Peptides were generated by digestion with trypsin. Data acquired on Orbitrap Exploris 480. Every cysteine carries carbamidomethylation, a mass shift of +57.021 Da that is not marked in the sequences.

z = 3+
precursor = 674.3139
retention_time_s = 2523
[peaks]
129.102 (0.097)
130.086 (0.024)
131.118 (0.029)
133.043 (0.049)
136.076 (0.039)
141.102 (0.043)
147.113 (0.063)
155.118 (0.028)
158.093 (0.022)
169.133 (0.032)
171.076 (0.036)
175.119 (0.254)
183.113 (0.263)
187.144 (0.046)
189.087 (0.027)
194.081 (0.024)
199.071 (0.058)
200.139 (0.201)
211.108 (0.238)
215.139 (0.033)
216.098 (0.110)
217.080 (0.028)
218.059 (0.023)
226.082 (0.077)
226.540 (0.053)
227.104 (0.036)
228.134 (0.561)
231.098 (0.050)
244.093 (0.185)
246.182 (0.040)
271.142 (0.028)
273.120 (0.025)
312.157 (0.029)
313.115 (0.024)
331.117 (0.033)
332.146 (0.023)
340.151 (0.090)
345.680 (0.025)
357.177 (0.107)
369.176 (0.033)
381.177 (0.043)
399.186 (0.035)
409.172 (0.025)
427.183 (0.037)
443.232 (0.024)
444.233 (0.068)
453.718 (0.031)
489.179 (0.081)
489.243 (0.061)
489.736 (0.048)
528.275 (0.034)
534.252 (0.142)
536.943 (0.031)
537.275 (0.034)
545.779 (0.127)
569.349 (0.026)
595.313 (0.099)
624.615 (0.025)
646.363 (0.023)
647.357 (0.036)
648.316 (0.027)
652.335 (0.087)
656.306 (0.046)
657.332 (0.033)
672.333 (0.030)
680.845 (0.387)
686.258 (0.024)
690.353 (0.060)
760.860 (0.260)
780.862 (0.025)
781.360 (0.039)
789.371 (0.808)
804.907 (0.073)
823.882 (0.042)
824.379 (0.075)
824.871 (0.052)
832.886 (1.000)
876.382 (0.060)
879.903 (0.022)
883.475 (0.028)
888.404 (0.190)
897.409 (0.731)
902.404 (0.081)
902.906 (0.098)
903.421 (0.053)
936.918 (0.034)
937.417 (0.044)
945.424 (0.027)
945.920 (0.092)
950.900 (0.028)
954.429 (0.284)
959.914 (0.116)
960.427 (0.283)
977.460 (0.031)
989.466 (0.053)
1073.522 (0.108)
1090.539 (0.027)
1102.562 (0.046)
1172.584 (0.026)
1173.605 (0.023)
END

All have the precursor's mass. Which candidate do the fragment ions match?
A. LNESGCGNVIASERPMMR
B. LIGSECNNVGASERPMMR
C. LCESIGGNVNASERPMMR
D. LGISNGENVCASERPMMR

Answer: A (LNESGCGNVIASERPMMR). The matched b and y ions number 17 for A, 9 for B, 8 for C and 8 for D.

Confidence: high
Marked peaks: {"y1": 175.119, "y4": 534.252, "y5": 690.353, "y5(2+)": 345.680, "y7(2+)": 453.718, "y8": 977.460, "y9(2+)": 545.779, "y10(2+)": 595.313, "y11(2+)": 652.335, "y12(2+)": 680.845, "y13(2+)": 760.860, "y14(2+)": 789.371, "y15(2+)": 832.886, "y16(2+)": 897.409, "y17(2+)": 954.429, "b2": 228.134, "b3": 357.177, "y1-17": 158.093, "y9-17": 1073.522, "y10-17": 1172.584, "y12-17(2+)": 672.333, "y14-17(2+)": 780.862, "y15-18(2+)": 823.882, "y15-17(2+)": 824.379, "y17-18(2+)": 945.424, "y17-17(2+)": 945.920, "b2-17": 211.108, "b3-17": 340.151, "b4-17": 427.183, "a2": 200.139, "int(ES-28)": 189.087, "int(ES-18)": 199.071, "int(NE-28)": 216.098, "int(ES)": 217.080, "int(GC)": 218.059, "int(NE-18)": 226.082, "int(NE)": 244.093, "int(GNV)": 271.142, "immonium C(cam)": 133.043, "y14-17(2+) 13C": 781.360}